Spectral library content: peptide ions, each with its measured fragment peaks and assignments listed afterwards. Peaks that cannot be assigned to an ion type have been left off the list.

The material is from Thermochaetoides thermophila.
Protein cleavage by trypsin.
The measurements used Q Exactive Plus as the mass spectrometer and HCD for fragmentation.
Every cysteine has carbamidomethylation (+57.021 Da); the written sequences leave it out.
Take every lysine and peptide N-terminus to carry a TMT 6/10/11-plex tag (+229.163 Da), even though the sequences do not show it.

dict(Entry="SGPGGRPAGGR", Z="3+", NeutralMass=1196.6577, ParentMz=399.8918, ms2={
    112.087: (32, "Imm-R-NH3"),
    141.102: (19, "int. PA-CO"),
    158.092: (20, "y1-NH3"),
    169.097: (13, "int. PA"),
    175.118: (58, "y1"),
    229.129: (21, "y5++"),
    230.170: (100, "whole tag"),
    272.135: (12, "y3-NH3"),
    289.161: (18, "y3"),
    317.201: (16, "b1"),
    360.198: (26, "y4"),
    371.212: (16, "b6++"),
    374.223: (57, "b2"),
    404.213: (17, "y9-NH3++"),
    432.724: (11, "y10-NH3++"),
    440.222: (11, "y5-NH3"),
    441.235: (12, "y10++"),
    457.250: (100, "y5"),
    528.296: (21, "b4"),
    557.323: (11, "a5"),
    585.316: (14, "b5"),
    710.368: (31, "y8-NH3"),
    724.393: (14, "b6-NH3")
})
How sure: 99%

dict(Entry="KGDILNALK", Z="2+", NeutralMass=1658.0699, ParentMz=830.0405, ms2={
    230.170: (100, "whole tag"),
    376.275: (74, "y1"),
    489.359: (26, "y2"),
    550.346: (11, "b6++"),
    559.432: (9, "a1"),
    560.395: (19, "y3"),
    585.865: (14, "b7++"),
    587.427: (36, "b1"),
    642.407: (11, "b8++"),
    674.438: (25, "y4"),
    759.475: (83, "b3"),
    821.035: (31, "p-H2O++"),
    821.531: (58, "p-NH3++"),
    872.559: (22, "b4"),
    900.606: (59, "y6"),
    985.643: (20, "b5"),
    1072.654: (40, "y8"),
    1099.687: (27, "b6"),
    1170.723: (29, "b7"),
    1283.805: (37, "b8")
})
How sure: 99%